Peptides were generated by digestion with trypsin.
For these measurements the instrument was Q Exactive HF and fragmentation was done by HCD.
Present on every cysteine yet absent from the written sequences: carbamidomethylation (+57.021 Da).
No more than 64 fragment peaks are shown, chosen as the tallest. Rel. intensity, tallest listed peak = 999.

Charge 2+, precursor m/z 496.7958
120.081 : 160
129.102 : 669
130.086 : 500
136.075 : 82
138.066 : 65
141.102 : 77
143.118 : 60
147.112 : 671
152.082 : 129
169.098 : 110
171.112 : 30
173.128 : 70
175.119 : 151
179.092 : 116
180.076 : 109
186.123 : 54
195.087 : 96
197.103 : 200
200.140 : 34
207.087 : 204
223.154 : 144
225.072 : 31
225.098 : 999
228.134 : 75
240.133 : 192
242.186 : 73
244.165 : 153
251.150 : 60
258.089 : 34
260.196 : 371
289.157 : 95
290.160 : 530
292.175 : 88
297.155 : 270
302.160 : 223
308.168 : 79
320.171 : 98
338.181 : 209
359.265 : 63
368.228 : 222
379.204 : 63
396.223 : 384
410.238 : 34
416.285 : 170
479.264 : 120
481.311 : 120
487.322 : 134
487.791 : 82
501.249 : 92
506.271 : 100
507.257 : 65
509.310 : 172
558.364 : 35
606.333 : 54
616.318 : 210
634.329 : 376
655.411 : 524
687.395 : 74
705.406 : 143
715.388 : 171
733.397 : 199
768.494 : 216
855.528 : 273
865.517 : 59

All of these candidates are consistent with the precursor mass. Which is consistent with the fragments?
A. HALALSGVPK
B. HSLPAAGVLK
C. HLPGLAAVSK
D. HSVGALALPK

Candidate B. b and y ions that find a matching peak: 3 for A, 16 for B, 3 for C and 5 for D.

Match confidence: 0.99
Peak assignments: y1-H2O at 129.102; y1-NH3 at 130.086; PA-CO internal at 141.102; y1 at 147.112; PA internal at 169.098; a2 at 197.103; b2-H2O at 207.087; b2 at 225.098; AGV internal at 228.134; PAA internal at 240.133; y2-H2O at 242.186; y5(2+) at 244.165; y2 at 260.196; b6(2+) at 289.157; PAAG internal at 297.155; b3-H2O at 320.171; b3 at 338.181; y3 at 359.265; PAAGV internal at 396.223; y4 at 416.285; y5 at 487.322; p-H2O(2+) at 487.791; b5 at 506.271; PAAGVL internal at 509.310; y6 at 558.364; a7 at 606.333; b7-H2O at 616.318; b7 at 634.329; y7 at 655.411; a8 at 705.406; b8-H2O at 715.388; b8 at 733.397; y8 at 768.494; y9 at 855.528